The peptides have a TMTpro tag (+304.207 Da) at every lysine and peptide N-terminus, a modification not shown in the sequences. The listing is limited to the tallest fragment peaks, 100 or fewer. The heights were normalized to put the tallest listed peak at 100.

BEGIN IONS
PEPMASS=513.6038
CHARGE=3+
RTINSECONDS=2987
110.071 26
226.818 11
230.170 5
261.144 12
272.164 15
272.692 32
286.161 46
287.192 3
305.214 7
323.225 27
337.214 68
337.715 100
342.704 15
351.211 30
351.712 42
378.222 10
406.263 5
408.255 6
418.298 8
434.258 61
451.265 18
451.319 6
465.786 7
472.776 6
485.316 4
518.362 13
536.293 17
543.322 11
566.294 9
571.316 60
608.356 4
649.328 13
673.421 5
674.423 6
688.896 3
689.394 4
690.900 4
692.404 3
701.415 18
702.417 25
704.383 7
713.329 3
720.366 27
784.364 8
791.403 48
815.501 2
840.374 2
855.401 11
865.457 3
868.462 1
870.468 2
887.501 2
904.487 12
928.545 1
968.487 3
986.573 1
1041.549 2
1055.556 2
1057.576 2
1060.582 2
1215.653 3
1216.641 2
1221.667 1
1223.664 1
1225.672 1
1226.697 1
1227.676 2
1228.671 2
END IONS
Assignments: y3 +YLR at 451.265; y4 +D at 566.294; y5 +M[+15.9949] at 713.329; y6 +A at 784.364; y7 +A at 855.401; y8 +L at 968.487; b1 +E at 434.258; b2 +H at 571.316; b2++ at 286.161; b3++ +L at 342.704; b4++ +A at 378.222; y5-CH4SO at 649.328; y6-CH4SO at 720.366; y7-CH4SO at 791.403; y8-CH4SO at 904.487; y9-CH4SO at 1041.549; a1 at 406.263; a2 at 543.322; Imm-H at 110.071; cleaved tag at 305.214
Interpretation: EHLAAM[+15.9949]DYLR
Match confidence: 99%
Other possibilities: none
Formula: C61[13C]7H108N16[15N]2O20S | Calculated monoisotopic mass: 1537.7884 Da | Error: +0.8 ppm | Measured neutral mass: 1537.790 Da | Order taken from the database: Y8-R10

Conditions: The digest was prepared with trypsin. Data were collected on Orbitrap Fusion Lumos.